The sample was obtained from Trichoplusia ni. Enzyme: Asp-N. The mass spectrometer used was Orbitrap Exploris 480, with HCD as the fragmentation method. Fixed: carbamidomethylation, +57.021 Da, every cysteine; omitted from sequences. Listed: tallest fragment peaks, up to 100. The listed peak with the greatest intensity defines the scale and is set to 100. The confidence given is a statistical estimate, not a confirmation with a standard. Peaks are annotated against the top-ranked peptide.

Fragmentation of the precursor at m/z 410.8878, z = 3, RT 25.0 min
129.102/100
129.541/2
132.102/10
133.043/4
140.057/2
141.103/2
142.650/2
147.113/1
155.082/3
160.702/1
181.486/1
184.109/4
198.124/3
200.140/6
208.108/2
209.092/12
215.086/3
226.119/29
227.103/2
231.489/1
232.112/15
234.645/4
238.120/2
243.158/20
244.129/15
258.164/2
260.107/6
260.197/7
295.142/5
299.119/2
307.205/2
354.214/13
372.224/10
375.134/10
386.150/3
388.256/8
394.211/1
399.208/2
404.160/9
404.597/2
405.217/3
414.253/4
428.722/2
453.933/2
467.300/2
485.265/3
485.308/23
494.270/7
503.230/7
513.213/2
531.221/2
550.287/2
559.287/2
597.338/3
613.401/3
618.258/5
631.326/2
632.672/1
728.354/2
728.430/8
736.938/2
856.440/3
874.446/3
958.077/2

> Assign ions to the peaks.
132.102 is y1 | 260.197 is y2 | 388.256 is y4 | 485.308 is y5 | 243.158 is y5^2 | 613.401 is y6 | 307.205 is y6^2 | 728.430 is y7 | 414.253 is y8^2 | 494.270 is y9^2 | 244.129 is b2 | 404.160 is b3 | 503.230 is b4 | 618.258 is b5 | 550.287 is b10^2 | 234.645 is y5-17^2 | 485.265 is y9-18^2 | 226.119 is b2-18 | 227.103 is b2-17 | 386.150 is b3-18 | 405.217 is p-17^3 | 155.082 is int(PG) | 200.140 is int(AK) | 232.112 is int(CV-28) | 260.107 is int(CV) | 354.214 is int(KPGA) | 375.134 is int(CVD) | 133.043 is immonium C(cam)

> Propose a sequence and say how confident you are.
DKCVDKPGAKL
ID confidence: 99%

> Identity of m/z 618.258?
m/z 618.258 is labelled b5, which refers to the first 5 residues (DKCVD), charge 1+.